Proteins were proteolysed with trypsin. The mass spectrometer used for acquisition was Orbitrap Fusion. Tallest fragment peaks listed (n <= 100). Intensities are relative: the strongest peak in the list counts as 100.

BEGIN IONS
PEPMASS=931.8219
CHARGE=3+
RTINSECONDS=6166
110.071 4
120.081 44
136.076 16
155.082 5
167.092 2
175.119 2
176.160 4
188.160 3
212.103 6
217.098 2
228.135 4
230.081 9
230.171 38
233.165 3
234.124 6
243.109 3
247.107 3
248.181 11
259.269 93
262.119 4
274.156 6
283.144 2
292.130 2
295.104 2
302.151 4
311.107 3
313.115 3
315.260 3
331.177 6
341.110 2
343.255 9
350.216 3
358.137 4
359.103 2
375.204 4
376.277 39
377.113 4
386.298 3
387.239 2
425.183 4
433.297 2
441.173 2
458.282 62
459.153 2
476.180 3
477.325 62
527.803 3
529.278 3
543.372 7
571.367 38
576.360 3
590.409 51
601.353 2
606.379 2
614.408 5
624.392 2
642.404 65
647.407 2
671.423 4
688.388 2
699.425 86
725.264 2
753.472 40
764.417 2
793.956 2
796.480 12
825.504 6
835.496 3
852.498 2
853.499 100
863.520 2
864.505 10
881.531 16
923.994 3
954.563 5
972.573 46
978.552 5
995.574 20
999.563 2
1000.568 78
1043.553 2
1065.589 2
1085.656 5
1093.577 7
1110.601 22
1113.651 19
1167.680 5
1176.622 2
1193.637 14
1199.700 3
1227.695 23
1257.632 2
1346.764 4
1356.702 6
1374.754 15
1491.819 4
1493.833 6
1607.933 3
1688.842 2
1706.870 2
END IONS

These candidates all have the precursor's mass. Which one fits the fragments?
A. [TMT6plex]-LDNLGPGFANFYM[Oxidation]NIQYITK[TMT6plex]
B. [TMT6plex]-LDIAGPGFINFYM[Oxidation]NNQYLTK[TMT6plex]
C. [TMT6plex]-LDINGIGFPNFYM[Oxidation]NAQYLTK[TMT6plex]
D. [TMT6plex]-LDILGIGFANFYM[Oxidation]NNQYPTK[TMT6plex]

B, that is, [TMT6plex]-LDIAGPGFINFYM[Oxidation]NNQYLTK[TMT6plex]. b and y ions matched: 8 for A, 17 for B, 8 for C and 6 for D.

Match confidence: very likely, 90%
Peak annotations:
m/z 853.499: b7
m/z 699.425: b5
m/z 1000.568: b8
m/z 642.404: b4
m/z 458.282: b2
m/z 477.325: y2
m/z 590.409: y3
m/z 972.573: a8
m/z 120.081: imm. F
m/z 753.472: y4
m/z 376.277: y1
m/z 571.367: b3
m/z 230.171: tag ion
m/z 1227.695: b10
m/z 995.574: y6
m/z 1113.651: b9
m/z 881.531: y5
m/z 136.076: imm. Y
m/z 1374.754: b11
m/z 796.480: b6
m/z 864.505: y5-NH3
m/z 343.255: b1
m/z 543.372: a3
m/z 234.124: internal NF-CO
m/z 825.504: a7
m/z 212.103: internal GPG
m/z 155.082: internal GP
m/z 978.552: y6-NH3
m/z 614.408: a4
m/z 1085.656: a9
m/z 262.119: internal NF
m/z 228.135: internal IN
m/z 302.151: internal PGF
m/z 425.183: internal NFY
m/z 1346.764: a11
m/z 375.204: internal FIN
m/z 315.260: a1
m/z 1199.700: a10
m/z 835.496: b7-H2O
m/z 529.278: internal PGFIN
m/z 311.107: internal YM[Oxidation]
m/z 243.109: internal NQ
m/z 863.520: y5-H2O
m/z 624.392: b4-H2O
m/z 292.130: internal QY